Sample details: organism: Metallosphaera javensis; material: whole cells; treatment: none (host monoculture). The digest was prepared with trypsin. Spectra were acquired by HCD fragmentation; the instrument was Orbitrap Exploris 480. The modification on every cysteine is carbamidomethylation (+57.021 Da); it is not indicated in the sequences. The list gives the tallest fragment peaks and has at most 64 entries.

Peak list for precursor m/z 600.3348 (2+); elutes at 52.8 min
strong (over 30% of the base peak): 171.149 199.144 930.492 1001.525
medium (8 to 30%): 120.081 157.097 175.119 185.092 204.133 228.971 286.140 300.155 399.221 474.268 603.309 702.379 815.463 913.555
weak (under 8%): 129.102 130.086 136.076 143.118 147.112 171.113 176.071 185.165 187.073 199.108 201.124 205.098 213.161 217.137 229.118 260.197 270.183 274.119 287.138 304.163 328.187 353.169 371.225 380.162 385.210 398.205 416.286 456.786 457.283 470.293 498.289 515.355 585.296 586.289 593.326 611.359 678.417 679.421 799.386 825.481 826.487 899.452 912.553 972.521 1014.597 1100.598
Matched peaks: y1 175.12, y2 304.16, y4 474.27, y5 603.31, y6 702.38, y7 815.46, y8 930.49, y9 1001.53, y10 1100.60, b2 199.14, b3 270.18, b4 385.21, b5 498.29, y2-NH3 287.14, y5-H2O 585.30, y5-NH3 586.29, a2 171.15, VA-CO internal 143.12, VA internal 171.11, LV-CO internal 185.17, AD internal 187.07, DL-CO internal 201.12, LV internal 213.16, DL internal 229.12, VAD internal 286.14, ADL internal 300.16, DLV internal 328.19, VADL internal 399.22
Top hit: VVADLVEGLER
Reliability: 0.99
Calculated mass: 1198.6558 Da
Intensity explained: 72%
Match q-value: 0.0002
Measured neutral mass: 1198.655 Da